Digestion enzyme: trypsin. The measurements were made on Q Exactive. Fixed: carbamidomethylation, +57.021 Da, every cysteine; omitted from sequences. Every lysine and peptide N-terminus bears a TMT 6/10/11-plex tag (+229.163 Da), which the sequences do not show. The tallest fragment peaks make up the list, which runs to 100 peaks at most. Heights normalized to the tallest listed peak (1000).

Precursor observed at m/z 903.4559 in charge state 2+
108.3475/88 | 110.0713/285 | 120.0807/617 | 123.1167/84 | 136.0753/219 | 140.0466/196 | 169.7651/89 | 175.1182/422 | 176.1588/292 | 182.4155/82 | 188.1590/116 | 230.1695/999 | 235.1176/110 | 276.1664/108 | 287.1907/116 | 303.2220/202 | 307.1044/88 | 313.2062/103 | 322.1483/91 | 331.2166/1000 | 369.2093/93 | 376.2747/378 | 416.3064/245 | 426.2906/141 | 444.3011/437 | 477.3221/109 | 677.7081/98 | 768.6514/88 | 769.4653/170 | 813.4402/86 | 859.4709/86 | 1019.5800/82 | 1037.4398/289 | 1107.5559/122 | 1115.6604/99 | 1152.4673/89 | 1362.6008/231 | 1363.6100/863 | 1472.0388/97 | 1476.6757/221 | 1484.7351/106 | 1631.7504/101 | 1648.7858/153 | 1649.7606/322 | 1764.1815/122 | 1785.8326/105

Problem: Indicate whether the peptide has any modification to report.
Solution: Modifications to report: none.

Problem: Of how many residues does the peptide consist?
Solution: Its length is 13 residues.

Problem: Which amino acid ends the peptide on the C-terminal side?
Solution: It is arginine (R).

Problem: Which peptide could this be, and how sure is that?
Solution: TIPLDGSFFCYTR
Confidence: 0.99

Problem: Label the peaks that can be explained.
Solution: 175.1182: y(1) | 276.1664: y(2) | 1037.4398: y(8) | 1152.4673: y(9) | 1362.6008: y(11) | 331.2166: b(1) | 444.3011: b(2) | 769.4653: b(5) | 426.2906: b(2)-H2O | 303.2220: a(1) | 416.3064: a(2) | 120.0807: imm. F | 136.0753: imm. Y | 230.1695: cleaved tag

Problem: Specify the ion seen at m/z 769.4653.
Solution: m/z 769.4653, ion b(5), the first 5 residues (TIPLD), charge 1+.

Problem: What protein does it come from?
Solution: Aldehyde dehydrogenase domain-containing protein (NEMVEDRAFT_v1g179476, A7RLS5), residues 166 to 178.

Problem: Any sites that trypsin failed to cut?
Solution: Count: 0.

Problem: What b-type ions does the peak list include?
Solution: b1, b2 and b5.